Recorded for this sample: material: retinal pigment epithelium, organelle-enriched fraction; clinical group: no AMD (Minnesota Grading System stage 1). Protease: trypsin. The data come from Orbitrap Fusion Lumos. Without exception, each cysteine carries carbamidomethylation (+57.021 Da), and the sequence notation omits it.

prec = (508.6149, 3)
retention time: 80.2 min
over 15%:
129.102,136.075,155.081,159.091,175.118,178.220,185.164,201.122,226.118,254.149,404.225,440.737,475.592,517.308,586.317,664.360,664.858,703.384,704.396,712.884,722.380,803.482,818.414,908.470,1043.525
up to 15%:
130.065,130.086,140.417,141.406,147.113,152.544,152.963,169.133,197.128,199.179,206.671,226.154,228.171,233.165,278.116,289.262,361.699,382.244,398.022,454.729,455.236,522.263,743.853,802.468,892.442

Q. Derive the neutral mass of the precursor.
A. 1522.823 Da, where the mass equals 3 times (m/z − 1.00728).

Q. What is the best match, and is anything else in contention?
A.
1. VPGVKPQDWISAAR 99%

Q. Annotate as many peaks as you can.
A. internal PG (155.081); imm(W) (159.091); a2 (169.133); y1 (175.118); b2 (197.128); internal IS (201.122); internal PQ (226.118); a3 (226.154); internal VK (228.171); b3 (254.149); internal PGVK (382.244); y4 (404.225); y13(3+) (475.592); y5 (517.308); y9(2+) (522.263); y10(2+) (586.317); y12(2+) (664.360); y12(2+) isotope (664.858); y6 (703.384); y13(2+) (712.884); y7 (818.414); y9 (1043.525)